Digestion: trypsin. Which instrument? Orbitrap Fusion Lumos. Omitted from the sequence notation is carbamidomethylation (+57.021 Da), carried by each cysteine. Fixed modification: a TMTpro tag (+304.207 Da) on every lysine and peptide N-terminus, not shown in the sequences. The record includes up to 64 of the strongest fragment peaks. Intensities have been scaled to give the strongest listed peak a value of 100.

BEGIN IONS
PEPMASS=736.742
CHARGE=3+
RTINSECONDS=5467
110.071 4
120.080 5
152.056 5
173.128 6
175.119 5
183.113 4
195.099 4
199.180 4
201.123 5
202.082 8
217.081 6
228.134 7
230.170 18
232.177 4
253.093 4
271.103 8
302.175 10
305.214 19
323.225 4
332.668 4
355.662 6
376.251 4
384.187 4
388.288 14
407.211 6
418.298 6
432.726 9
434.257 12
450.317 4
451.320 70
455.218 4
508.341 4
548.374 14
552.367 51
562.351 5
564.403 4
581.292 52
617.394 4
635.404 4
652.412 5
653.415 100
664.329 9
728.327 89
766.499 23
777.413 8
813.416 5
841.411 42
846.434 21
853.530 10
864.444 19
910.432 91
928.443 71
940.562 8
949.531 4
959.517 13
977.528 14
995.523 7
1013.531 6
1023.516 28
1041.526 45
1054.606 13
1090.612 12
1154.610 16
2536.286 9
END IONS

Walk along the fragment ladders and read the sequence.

The precursor ion (m/z 736.742, charge 3+) has a neutral mass of 2207.204 Da.

In the y series, reading runs from the C-terminus and begins at water plus a proton (19.018):
y1 451.320: +432.302 = K(+304.21)
y2 552.367: +101.047 = T
y3 653.415: +101.048 = T
y4 766.499: +113.084 = L/I
y5 853.530: +87.031 = S
y6 940.562: +87.032 = S
y7 1054.606: +114.044 = N
Spacing between the final y ion and MH+: 1153.61 = a gap, left open

From a start of one proton (1.007), the b ions read from the N-terminal end:
b1 434.257: +433.250 = E with the terminal +304.21
b2 581.292: +147.035 = M(+15.99)
b3 728.327: +147.035 = M(+15.99)
b4 841.411: +113.084 = L/I
b5 928.443: +87.032 = S
b6 1041.526: +113.083 = L/I
b7 1154.610: +113.084 = L/I

Spectrum assigned to EM[+15.9949]M[+15.9949]LSIINSSITTK (calc. 2207.204 Da). Note that the steps do not separate L from I.

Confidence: 0.99
Ion assignments: 173.128 -> int. LS-CO | 183.113 -> int. LS-H2O | 201.123 -> int. LS | 202.082 -> int. NS | 228.134 -> int. IN | 305.214 -> intact tag | 434.257 -> b1 | 451.320 -> y1 | 552.367 -> y2 | 581.292 -> b2 | 635.404 -> y3-H2O | 653.415 -> y3 | 664.329 -> b3-CH4SO | 728.327 -> b3 | 766.499 -> y4 | 777.413 -> b4-CH4SO | 813.416 -> a4 | 841.411 -> b4 | 853.530 -> y5 | 864.444 -> b5-CH4SO | 910.432 -> b5-H2O | 928.443 -> b5 | 940.562 -> y6 | 977.528 -> b6-CH4SO | 1013.531 -> a6 | 1023.516 -> b6-H2O | 1041.526 -> b6 | 1054.606 -> y7 | 1090.612 -> b7-CH4SO | 1154.610 -> b7